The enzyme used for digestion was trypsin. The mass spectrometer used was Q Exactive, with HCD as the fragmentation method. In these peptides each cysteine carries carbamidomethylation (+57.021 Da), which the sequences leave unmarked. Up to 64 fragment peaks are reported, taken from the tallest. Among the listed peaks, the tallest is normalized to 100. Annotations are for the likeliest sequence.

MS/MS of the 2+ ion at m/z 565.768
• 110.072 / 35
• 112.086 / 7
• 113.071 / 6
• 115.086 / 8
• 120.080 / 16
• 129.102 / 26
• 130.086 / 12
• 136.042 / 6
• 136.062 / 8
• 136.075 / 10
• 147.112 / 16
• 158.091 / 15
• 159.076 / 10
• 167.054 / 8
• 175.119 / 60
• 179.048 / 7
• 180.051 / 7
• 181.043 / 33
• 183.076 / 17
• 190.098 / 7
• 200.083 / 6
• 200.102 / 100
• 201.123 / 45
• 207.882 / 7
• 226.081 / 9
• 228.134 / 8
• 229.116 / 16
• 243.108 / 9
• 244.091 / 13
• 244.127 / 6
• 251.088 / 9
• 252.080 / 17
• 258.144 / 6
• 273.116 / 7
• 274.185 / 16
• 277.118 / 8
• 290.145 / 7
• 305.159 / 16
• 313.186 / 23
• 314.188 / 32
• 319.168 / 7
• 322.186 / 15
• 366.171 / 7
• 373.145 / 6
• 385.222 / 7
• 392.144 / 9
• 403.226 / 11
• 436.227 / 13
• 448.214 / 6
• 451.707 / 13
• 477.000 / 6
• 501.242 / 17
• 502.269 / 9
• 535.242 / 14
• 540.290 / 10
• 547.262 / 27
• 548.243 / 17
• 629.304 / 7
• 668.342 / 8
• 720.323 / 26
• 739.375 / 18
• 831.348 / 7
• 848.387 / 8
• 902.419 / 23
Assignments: y_1 +R = 175.119; y_2 +V = 274.185; y_3 +E = 403.226; y_4 +H = 540.290; y_5 +Q = 668.342; y_6 +A = 739.375; y_7²⁺ +M(diox) = 451.707; b_2 +DL = 229.116; b_3 +M(diox) = 392.144; y_1-NH3 = 158.091; a_2 = 201.123; internal HEV = 366.171; Imm-H = 110.072; Imm-R-NH3 = 112.086
Interpretation: DLM(diox)AQHEVR
Est. probability: 90%
PTMs: dioxidation on M3; Calculated mass: 1129.5186 Da; Matched intensity: 28%; Bonds covered: 7 of 8; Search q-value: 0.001; Neutral mass: 1129.521 Da; Order taken from the database: D1-L2